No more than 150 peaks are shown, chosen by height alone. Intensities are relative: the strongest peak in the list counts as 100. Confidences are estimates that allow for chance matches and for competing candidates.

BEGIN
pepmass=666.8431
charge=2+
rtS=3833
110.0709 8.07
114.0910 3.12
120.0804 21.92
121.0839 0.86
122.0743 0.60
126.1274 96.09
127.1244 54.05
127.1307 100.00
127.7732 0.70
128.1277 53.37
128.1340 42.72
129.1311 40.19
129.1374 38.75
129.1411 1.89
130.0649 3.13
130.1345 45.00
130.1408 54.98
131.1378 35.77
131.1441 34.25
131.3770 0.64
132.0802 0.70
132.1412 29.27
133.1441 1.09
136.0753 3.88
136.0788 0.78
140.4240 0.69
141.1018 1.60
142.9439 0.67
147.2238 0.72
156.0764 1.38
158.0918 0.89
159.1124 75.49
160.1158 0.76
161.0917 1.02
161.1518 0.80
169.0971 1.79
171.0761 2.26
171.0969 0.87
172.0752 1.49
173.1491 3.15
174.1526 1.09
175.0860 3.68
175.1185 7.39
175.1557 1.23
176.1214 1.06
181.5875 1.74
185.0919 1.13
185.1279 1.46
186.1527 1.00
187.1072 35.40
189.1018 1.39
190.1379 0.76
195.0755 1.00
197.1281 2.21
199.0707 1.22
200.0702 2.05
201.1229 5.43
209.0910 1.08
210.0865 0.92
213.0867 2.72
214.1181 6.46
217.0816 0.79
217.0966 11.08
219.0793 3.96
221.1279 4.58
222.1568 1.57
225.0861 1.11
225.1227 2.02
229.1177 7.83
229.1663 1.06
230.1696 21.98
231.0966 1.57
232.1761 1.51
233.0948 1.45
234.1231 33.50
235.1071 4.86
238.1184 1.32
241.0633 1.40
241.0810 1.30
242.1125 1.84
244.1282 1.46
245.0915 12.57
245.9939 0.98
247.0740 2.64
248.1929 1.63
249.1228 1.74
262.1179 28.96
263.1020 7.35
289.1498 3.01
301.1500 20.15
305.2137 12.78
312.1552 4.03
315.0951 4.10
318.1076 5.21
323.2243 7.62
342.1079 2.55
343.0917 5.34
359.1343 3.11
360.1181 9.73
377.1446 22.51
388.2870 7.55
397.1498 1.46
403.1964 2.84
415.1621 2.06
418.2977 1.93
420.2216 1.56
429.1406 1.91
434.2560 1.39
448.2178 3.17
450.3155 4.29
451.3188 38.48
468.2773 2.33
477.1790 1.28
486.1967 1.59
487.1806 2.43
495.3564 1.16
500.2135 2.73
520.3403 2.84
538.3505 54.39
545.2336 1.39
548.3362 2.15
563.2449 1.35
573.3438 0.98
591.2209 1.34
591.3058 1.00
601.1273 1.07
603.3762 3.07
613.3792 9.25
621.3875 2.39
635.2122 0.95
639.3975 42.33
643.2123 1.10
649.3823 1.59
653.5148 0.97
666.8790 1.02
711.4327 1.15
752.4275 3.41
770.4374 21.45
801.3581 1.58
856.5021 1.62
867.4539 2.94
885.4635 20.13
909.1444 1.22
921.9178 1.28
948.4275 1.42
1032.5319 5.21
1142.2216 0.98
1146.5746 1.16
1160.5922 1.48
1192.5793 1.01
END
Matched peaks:
451.3188 → y1 +K(+304.21)
538.3505 → y2 +S
639.3975 → y3 +T
770.4374 → y4 +M
885.4635 → y5 +D
1032.5319 → y6 +F
1146.5746 → y7 +N
187.1072 → b2 +SV
301.1500 → b3 +N
448.2178 → b4 +F
563.2449 → b5 +D
520.3403 → y2-H2O
621.3875 → y3-H2O
752.4275 → y4-H2O
867.4539 → y5-H2O
169.0971 → b2-H2O
545.2336 → b5-H2O
159.1124 → a2
420.2216 → a4
214.1181 → VN internal
219.0793 → DM-CO internal
233.0948 → MT internal
234.1231 → NF-CO internal
235.1071 → FD-CO internal
247.0740 → DM internal
262.1179 → NF internal
263.1020 → FD internal
377.1446 → NFD internal
120.0804 → imm F
305.2137 → tag ion
126.1274 → reporter ion
127.1244 → reporter ion
127.1307 → reporter ion
128.1277 → reporter ion
128.1340 → reporter ion
129.1311 → reporter ion
129.1374 → reporter ion
129.1411 → reporter ion
130.1345 → reporter ion
130.1408 → reporter ion
131.1378 → reporter ion
131.1441 → reporter ion
132.1412 → reporter ion
133.1441 → reporter ion
121.0839 → imm F iso1
160.1158 → a2 iso1
Interpretation: SVNFDMTSK(+304.21) (confidence 99%)
Modified residues: a TMTpro tag on K9
Calculated monoisotopic mass: 1331.6716 Da
Precursor error: +0.0 ppm
Bond coverage: 7 of 8
Source protein: Programmed cell death 6-interacting protein (Pdcd6ip, Q9WU78)
Protein positions: 575-583
Precursor neutral mass: 1331.672 Da
Order taken from the database: S1-V2

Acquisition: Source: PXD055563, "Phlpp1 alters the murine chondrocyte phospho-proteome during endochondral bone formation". Species: Mus musculus. Sample conditions: material: chondrocytes; extract: total protein (unenriched); fraction: 10. Digest: trypsin. Note that the instrument was Orbitrap Fusion Lumos.